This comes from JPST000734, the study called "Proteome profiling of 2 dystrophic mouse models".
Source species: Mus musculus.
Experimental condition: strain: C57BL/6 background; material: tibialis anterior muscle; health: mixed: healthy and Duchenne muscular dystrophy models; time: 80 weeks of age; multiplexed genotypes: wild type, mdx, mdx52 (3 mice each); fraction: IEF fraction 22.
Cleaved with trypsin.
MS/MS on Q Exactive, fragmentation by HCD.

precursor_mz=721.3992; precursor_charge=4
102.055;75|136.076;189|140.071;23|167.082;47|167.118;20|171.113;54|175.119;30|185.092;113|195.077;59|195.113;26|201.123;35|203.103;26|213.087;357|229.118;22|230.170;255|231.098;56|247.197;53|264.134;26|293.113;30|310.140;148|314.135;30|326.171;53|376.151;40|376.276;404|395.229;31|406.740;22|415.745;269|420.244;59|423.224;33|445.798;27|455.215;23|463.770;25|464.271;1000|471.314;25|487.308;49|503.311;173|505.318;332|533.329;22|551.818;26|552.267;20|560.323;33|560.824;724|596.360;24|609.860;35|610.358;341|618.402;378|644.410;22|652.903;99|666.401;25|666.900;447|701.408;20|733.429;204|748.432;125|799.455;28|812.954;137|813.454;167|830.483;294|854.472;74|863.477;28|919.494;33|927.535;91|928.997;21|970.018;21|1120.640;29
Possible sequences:
1) (+229.16)-W(+3.99)LK(+229.16)DDVLYETETPPDLEK(+229.16), probable
Modified residues: a TMT 6/10/11-plex tag on the N-terminus, oxidation to kynurenine on W1, a TMT 6/10/11-plex tag on K3 and a TMT 6/10/11-plex tag on K18
Elemental formula: C123[13C]12H211N24[15N]3O41
Monoisotopic mass: 2881.5569 Da
Precursor error: +3.7 ppm
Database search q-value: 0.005
Precursor neutral mass: 2881.568 Da
Peaks accounted for: y1 376.276, y2 505.318, y3 618.402, y4 733.429, y5 830.483, y5++ 415.745, y6 927.535, y6++ 464.271, b1 420.244, b2 533.329, b3++ 445.798, b4++ 503.311, b5 1120.640, b5++ 560.824, b6++ 610.358, b7++ 666.900, b8++ 748.432, b9++ 812.954, b10++ 863.477, y2-H2O 487.308, y5-NH3 813.454, y5-H2O++ 406.740, b5-H2O++ 551.818, b10-H2O++ 854.472, b11-NH3++ 919.494, b12-NH3++ 970.018, int. PP-CO 167.118, int. PD-CO 185.092, int. PP 195.113, int. DL-CO 201.123, int. ET-CO 203.103, int. PD 213.087, int. DL 229.118, int. ET 231.098, int. YE 293.113, int. PPD 310.140, int. PDL 326.171, int. PPDL 423.224, int. PDLE 455.215, int. PPDLE 552.267, int. LK(+229.16)DD 701.408, imm(E) 102.055, imm(Y) 136.076, cleaved tag 230.170